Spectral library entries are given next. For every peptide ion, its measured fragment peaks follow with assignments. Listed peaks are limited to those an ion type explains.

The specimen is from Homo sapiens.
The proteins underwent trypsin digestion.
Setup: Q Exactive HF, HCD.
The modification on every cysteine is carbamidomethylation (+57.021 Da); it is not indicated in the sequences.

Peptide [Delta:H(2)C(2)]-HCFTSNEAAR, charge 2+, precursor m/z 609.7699
> pic 120.080 / 32 = Imm-F
> pic 133.043 / 24 = Imm-C(cam)
> pic 136.087 / 100 = a(1)
> pic 158.092 / 15 = y(1)-17
> pic 164.081 / 51 = b(1)
> pic 175.118 / 71 = y(1)
> pic 296.117 / 17 = a(2)
> pic 317.193 / 10 = y(3)
> pic 324.112 / 40 = b(2)
> pic 647.308 / 14 = y(6)
> pic 748.352 / 26 = y(7)
> pic 895.426 / 57 = y(8)
> pic 902.344 / 9 = b(7)
> pic 1055.453 / 51 = y(9)
Est. probability: 0.85

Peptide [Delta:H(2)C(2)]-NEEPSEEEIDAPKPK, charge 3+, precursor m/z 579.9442
> pic 129.102 / 52 = y(1)-18
> pic 130.086 / 10 = y(1)-17
> pic 141.065 / 7 = b(1)
> pic 147.112 / 19 = y(1)
> pic 226.154 / 100 = y(2)-18
> pic 235.160 / 7 = y(4)^2+
> pic 242.113 / 27 = a(2)
> pic 244.165 / 71 = y(2)
> pic 270.108 / 46 = b(2)
> pic 296.124 / 14 = internal EPS-18
> pic 297.192 / 10 = internal APK
> pic 314.134 / 11 = internal EPS
> pic 346.124 / 8 = internal SEE
> pic 372.260 / 7 = y(3)
> pic 382.124 / 8 = b(3)-17
> pic 399.150 / 26 = b(3)
> pic 443.176 / 21 = internal EEPS
> pic 469.312 / 29 = y(4)
> pic 540.349 / 26 = y(5)
> pic 572.219 / 16 = internal PSEEE
> pic 655.375 / 31 = y(6)
> pic 768.458 / 12 = y(7)
> pic 897.503 / 8 = y(8)
> pic 1026.544 / 8 = y(9)
Est. probability: 0.85

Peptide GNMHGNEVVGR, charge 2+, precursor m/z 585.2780
> pic 158.092 / 10 = y(1)-17
> pic 172.071 / 47 = b(2)
> pic 175.119 / 35 = y(1)
> pic 215.114 / 9 = y(2)-17
> pic 301.114 / 12 = internal GNE
> pic 331.209 / 12 = y(3)
> pic 430.276 / 9 = y(4)
> pic 434.224 / 37 = y(8)^2+
> pic 559.318 / 9 = y(5)
> pic 673.362 / 24 = y(6)
> pic 730.382 / 100 = y(7)
> pic 867.440 / 22 = y(8)
Est. probability: 0.99